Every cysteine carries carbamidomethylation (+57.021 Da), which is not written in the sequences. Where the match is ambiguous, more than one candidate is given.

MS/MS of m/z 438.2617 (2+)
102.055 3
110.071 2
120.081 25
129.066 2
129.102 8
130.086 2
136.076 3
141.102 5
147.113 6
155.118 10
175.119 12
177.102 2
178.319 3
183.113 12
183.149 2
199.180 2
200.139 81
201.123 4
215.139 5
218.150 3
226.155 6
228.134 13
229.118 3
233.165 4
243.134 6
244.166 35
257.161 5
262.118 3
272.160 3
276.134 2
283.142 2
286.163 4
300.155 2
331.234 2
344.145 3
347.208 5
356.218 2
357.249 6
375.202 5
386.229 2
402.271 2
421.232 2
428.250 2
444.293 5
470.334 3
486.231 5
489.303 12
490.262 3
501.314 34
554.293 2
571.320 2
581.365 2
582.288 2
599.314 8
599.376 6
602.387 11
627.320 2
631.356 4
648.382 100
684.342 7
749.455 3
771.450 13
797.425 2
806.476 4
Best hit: NIFGGIVR, 0.85; alternatively anything else, 0.15
Mods: none
Observed mass: 874.509 Da
Cleavage: one end was not made by the enzyme
Order not fixed by the main ion series: N1-I2, G5-V7
Assigned peaks: F immonium = 120.081, y1 = 175.119, a2 = 200.139, b2 = 228.134, y2-NH3 = 257.161, internal FGG = 262.118, a3 = 347.208, b3 = 375.202, y4 = 444.293, y5 = 501.314, y6-NH3 = 631.356, y6 = 648.382

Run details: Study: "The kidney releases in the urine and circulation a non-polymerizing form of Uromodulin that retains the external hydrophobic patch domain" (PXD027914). Conditions of this sample: organism: Homo sapiens; method: Orbitrap Fusion Lumos, trypsin digest, EThcD. The proteins underwent trypsin digestion. Tandem mass spectra were obtained by HCD.